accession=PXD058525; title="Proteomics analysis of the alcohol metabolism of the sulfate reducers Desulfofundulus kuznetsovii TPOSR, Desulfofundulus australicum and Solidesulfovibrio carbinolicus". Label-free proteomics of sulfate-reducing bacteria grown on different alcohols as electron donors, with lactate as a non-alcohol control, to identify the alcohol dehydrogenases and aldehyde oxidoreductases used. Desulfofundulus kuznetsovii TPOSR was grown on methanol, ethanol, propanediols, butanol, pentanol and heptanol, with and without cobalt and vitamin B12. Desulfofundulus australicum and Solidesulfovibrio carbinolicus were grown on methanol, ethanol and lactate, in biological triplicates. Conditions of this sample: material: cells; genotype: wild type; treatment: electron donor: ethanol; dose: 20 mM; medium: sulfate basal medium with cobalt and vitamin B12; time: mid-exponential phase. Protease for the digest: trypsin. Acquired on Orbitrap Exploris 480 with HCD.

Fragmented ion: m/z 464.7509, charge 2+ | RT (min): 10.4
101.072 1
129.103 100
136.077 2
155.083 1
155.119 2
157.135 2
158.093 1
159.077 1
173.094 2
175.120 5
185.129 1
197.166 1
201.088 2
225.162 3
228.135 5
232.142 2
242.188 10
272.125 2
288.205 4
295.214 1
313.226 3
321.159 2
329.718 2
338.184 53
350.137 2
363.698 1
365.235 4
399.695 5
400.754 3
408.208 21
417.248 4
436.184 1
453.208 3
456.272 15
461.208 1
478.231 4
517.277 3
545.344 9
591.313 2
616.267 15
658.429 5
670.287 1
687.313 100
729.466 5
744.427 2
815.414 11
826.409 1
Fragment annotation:
687.313: y5
338.184: y2
408.208: y6^2
616.267: y4
815.414: y6
242.188: b2
399.695: y6-NH3^2
175.120: y1
478.231: internal KAYD
453.208: y3
225.162: b2-NH3
313.226: b3
321.159: y2-NH3
591.313: b5
350.137: internal AYD
136.077: imm Y
670.287: y5-NH3
295.214: b3-H2O
158.093: y1-NH3
436.184: y3-NH3
Possible sequences:
1. LKAYDYR, probability 0.99
Modifications: none
Molecular formula: C43H65N11O12
Explained intensity: 57%
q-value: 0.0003
Source protein: Small ribosomal subunit protein uS10 (rpsJ, A0A4P6HP34)
Location: 13-19
Precursor neutral mass: 927.487 Da